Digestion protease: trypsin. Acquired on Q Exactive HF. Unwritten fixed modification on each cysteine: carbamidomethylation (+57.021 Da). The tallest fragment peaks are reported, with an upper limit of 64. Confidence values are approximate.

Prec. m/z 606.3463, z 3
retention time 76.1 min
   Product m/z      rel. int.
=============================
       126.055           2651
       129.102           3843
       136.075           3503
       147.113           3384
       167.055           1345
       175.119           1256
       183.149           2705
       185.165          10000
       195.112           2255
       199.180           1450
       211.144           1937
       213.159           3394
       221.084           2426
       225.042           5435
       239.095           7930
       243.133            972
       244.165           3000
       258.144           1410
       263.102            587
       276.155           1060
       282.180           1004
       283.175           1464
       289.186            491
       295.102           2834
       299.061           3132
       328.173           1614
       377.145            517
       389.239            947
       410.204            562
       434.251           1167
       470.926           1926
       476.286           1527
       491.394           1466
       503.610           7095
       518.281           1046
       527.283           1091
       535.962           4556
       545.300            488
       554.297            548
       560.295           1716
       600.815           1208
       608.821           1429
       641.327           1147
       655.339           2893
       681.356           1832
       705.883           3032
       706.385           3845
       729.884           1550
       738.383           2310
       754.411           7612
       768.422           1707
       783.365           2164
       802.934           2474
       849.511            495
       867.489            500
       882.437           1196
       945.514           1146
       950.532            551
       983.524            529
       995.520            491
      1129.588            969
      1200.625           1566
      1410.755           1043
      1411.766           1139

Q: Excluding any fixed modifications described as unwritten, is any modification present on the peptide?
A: Negative.

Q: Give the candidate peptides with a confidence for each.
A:
1. LVPPPLAFDVLHEIEK - confident, 99%

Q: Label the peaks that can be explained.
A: 129.102 = y1-H2O; 147.113 = y1; 185.165 = a2; 213.159 = b2; 258.144 = y2-H2O; 276.155 = y2; 282.180 = PLA internal; 328.173 = y5++; 389.239 = y3; 434.251 = y7++; 476.286 = PPPLA internal; 518.281 = y4; 600.815 = y10++; 641.327 = PPLAFD internal; 655.339 = y5; 705.883 = y12++; 706.385 = y12++ iso1; 754.411 = y13++; 768.422 = y6; 802.934 = y14++; 867.489 = y7; 950.532 = b9; 1129.588 = y9; 1200.625 = y10; 1410.755 = y12; 1411.766 = y12 iso1